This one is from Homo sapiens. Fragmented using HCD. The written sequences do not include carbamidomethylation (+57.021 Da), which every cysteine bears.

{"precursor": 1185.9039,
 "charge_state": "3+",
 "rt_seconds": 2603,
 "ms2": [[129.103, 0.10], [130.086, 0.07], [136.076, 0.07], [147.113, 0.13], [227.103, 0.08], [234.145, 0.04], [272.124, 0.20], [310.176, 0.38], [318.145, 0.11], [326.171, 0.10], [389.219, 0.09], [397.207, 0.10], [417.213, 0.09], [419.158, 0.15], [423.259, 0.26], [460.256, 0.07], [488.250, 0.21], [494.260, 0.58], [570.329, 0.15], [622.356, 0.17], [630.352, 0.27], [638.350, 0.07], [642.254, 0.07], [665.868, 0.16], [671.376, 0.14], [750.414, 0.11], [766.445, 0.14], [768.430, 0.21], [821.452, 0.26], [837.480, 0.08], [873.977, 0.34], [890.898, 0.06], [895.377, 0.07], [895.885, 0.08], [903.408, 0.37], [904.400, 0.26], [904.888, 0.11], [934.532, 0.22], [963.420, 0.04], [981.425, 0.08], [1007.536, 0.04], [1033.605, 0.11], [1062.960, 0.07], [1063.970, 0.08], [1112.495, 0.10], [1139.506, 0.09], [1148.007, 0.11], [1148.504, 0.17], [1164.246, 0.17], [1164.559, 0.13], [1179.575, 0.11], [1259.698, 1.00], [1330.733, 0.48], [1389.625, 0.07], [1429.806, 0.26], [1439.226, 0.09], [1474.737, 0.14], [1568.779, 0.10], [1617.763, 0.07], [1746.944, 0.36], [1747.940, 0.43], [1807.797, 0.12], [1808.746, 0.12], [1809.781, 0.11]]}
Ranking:
  [Carbamyl]-GLSKMEQNGIMSTACGTPGYVAPEVLAQKPYSK (0.90)
Chemical formula: C153H247N41O50S3
Calculated mass: 3554.7208 Da
Share of listed intensity explained: 58%
Bonds covered: 13 of 32
Protein match: Calcium/calmodulin-dependent protein kinase type 1G (CAMK1G, Q96NX5)
Taxon: Homo sapiens
Measured neutral mass: 3554.690 Da
Order not fixed by the main ion series: G1-T17, P18-Y20, P23-E24
Peak labels: y1-H2O at 129.10 | y1-NH3 at 130.09 | imm(Y) at 136.08 | y1 at 147.11 | int. PE at 227.10 | y2 at 234.15 | int. PGY at 318.15 | int. PEV at 326.17 | int. KPY at 389.22 | y3 at 397.21 | int. PGYV at 417.21 | int. LSKM at 460.26 | int. PGYVA at 488.25 | y4 at 494.26 | y5 at 622.36 | y11 2+ at 630.35 | int. PEVLAQ at 638.35 | y12 2+ at 665.87 | y6 at 750.41 | y7 at 821.45 | y16 2+ at 873.98 | y8 at 934.53 | y9 at 1033.61 | b20 2+ at 1063.97 | y11 at 1259.70 | y12 at 1330.73 | y13 at 1429.81 | y16 at 1746.94 | y16 isotope at 1747.94 | b17 at 1809.78